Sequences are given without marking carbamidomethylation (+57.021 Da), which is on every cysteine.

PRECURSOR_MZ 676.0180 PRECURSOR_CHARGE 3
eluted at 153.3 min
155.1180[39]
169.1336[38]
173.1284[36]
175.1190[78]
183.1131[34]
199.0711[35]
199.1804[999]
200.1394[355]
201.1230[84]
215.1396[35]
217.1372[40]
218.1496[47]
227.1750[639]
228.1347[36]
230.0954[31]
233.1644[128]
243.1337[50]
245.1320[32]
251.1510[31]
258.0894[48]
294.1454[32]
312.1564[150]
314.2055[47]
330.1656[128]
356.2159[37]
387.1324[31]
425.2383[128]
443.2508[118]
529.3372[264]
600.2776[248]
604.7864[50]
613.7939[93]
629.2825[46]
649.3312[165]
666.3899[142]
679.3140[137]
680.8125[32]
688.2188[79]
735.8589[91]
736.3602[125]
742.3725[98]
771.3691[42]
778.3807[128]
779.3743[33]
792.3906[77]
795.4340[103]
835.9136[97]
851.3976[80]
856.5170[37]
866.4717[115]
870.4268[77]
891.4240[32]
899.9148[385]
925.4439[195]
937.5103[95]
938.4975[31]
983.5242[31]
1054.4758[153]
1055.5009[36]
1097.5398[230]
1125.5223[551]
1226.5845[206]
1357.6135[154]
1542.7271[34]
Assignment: LLESILMECAAEHPTIAK, probability 99%
Theoretical neutral mass: 2025.0275 Da
Mass error: +2.3 ppm
Share of listed intensity explained: 61%
Bonds covered: 13 of 17
Order not shown by the fragments: P14-I16, A17-K18
Matched peaks:
* 199.18 = a2
* 200.14 = y2-H2O
* 201.12 = y2-NH3
* 215.14 = int. TI
* 217.14 = int. LM-CO
* 218.15 = y2
* 227.18 = b2
* 243.13 = int. LE
* 245.13 = int. LM
* 312.16 = int. LES-H2O
* 314.21 = y3-NH3
* 330.17 = int. LES
* 356.22 = b3
* 425.24 = b4-H2O
* 443.25 = b4
* 529.34 = y5
* 604.79 = y11-H2O^2
* 613.79 = y11^2
* 666.39 = y6
* 679.31 = y12^2
* 735.86 = y13^2
* 736.36 = y13^2 isotope
* 792.39 = y14^2
* 795.43 = y7
* 835.91 = y15^2
* 866.47 = y8
* 891.42 = y16-H2O^2
* 937.51 = y9
* 1097.54 = y10
* 1226.58 = y11
* 1357.61 = y12
Probable second peptide in the scan: ILAEFEMTLER, charge 2, m/z 676.35; its peaks: y1 175.12, y5 649.33, y6 778.38, y7 925.44, y9 1125.52

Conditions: The origin of the sample is Homo sapiens. Experimental condition: material: peripheral blood mononuclear cell nuclear extract; treatment: none (nuclear proteome); extract: nuclear extract, FASP digest; method: label-free, SAX fractionation; fraction: SAX pH 4. Frag. method: HCD.